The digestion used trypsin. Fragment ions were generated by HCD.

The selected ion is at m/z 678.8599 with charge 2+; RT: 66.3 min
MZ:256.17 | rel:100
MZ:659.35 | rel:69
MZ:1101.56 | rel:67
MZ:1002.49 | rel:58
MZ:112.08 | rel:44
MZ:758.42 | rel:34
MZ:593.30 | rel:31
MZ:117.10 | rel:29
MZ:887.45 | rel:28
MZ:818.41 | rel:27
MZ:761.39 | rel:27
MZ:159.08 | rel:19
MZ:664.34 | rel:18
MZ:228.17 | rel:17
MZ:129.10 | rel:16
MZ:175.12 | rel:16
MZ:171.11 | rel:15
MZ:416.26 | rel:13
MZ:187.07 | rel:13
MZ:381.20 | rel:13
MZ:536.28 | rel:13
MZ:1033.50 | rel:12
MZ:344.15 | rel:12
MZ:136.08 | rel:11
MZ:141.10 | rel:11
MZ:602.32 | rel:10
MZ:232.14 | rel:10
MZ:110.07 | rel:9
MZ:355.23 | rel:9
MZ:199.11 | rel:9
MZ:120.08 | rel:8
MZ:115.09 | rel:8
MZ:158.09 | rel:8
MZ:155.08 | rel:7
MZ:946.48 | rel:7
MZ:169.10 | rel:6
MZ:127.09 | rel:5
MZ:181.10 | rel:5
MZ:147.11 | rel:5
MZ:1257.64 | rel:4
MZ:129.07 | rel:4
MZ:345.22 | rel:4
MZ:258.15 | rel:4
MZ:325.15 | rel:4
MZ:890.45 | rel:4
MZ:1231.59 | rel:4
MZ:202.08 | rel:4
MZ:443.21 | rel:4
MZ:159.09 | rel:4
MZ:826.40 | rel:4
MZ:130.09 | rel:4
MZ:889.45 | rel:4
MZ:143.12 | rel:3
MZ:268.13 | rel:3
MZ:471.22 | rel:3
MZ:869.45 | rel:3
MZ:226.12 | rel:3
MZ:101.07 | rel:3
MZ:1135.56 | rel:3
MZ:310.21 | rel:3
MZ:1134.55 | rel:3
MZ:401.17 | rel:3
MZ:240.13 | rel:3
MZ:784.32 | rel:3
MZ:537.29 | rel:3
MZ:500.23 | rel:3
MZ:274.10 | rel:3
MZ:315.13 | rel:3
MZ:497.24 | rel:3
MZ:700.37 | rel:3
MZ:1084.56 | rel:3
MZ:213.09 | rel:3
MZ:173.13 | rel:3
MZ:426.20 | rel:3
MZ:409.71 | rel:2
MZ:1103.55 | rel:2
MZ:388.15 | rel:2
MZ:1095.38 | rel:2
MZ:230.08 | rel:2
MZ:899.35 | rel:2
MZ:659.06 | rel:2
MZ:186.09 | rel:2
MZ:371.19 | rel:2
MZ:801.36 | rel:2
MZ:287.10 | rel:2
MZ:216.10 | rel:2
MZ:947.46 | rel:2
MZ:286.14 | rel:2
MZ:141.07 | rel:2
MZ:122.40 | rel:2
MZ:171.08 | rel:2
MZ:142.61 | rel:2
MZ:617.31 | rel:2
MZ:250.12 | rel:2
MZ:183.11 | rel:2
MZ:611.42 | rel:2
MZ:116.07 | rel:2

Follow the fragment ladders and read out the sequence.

The neutral mass of the precursor (m/z 678.8599, 2+) is 1355.705 Da.

The y series is read from the C-terminus and starts from water plus a proton (19.018):
y1 175.12: +156.10 = R
y2 232.14: +57.02 = G
y3 345.22: +113.08 = L/I
y4 416.26: +71.04 = A
y ion 602.32: +186.06 = possibly W, or A + D, or E + G
y ion 659.35: +57.03 = G
y ion 758.42: +99.07 = V
y ion 887.45: +129.03 = E
y ion 1002.49: +115.04 = D
y ion 1101.56: +99.07 = V
y ion 1257.64: +156.08 = possibly G + V
Step from the final y ion to the whole peptide (MH+): 99.07 = V

b-ion ladder, read starting at the N-terminus, from a single proton (1.007):
b2 256.17: +255.16 = possibly R + V
b3 355.23: +99.06 = V

Partial sequence: V<gap 156.08>VDEVG<gap 186.06>ALGR. L stands for leucine or isoleucine, which have the same mass.

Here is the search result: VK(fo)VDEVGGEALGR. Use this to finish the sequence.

The gap of 156.08 is K(fo), calculated 156.090.
The gap of 186.06 is GE, calculated 186.064.
The whole peptide comes to 1355.704 Da, against 1355.705 measured.

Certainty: 0.85
Ion assignments: internal LG-CO (143.12), y1-NH3 (158.09), internal GE-CO (159.08), internal LG (171.11), y1 (175.12), internal GE (187.07), a2 (228.17), y2 (232.14), b2 (256.17), internal EVG-H2O (268.13), internal EVG (286.14), internal GGEA (315.13), internal VDE (344.15), y3 (345.22), b3 (355.23), internal K(fo)VD (371.19), y4 (416.26), internal VDEV (443.21), internal K(fo)VDE (500.23), y6 (602.32), y7 (659.35), y8 (758.42), y9-H2O (869.45), y9 (887.45), y10 (1002.49), y11 (1101.56), y12 (1257.64)